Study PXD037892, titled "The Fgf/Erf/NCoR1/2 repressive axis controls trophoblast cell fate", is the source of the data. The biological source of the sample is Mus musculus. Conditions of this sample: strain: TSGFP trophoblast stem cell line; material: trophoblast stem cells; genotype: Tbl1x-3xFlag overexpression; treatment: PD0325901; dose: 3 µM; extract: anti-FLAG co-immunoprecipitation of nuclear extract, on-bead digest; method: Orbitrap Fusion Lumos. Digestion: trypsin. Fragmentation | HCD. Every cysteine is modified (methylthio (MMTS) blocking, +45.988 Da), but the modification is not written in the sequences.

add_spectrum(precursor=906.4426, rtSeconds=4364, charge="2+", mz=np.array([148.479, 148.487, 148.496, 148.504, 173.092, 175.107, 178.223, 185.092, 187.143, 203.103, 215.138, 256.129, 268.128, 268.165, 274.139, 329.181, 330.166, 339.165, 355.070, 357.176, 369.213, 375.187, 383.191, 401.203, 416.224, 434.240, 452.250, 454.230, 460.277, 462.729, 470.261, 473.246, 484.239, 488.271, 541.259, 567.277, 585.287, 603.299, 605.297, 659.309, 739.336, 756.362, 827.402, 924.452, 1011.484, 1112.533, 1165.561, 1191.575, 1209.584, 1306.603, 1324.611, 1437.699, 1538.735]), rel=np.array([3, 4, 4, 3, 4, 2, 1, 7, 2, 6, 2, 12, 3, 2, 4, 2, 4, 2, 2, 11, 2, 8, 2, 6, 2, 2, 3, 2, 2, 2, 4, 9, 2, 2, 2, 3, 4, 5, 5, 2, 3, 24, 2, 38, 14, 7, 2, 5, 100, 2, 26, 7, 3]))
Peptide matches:
* TTATLDPTSPAPGEGPSGR (secure)
Chemical formula: C75H122N22O30; Theoretical neutral mass: 1810.8697 Da; Precursor error: +0.5 ppm; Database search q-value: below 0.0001; Source protein: TCF3 fusion partner homolog (Tfpt, Q3U1J1); Organism: Mus musculus; Order not shown by the fragments: G13-E14, P16-R19
Explained peaks: y4 at 416.224; y5 +G at 473.246; y7 +GE at 659.309; y8 +P at 756.362; y9 +A at 827.402; y10 +P at 924.452; y10++ at 462.729; y11 +S at 1011.484; y12 +T at 1112.533; y13 +P at 1209.584; y13++ at 605.297; y14 +D at 1324.611; y15 +L at 1437.699; y16 +T at 1538.735; b2 +TT at 203.103; b3 +A at 274.139; b4 +T at 375.187; b5 +L at 488.271; b6 +D at 603.299; y8-NH3 at 739.336; y13-H2O at 1191.575; y14-H2O at 1306.603; b2-H2O at 185.092; b3-H2O at 256.129; b4-H2O at 357.176; b5-H2O at 470.261; b6-H2O at 585.287; a2 at 175.107; a5 at 460.277; int TA at 173.092; int TL-CO at 187.143; int TL at 215.138; int TLD at 330.166; int PTSP at 383.191; int ATLD at 401.203; int PTSPA at 454.230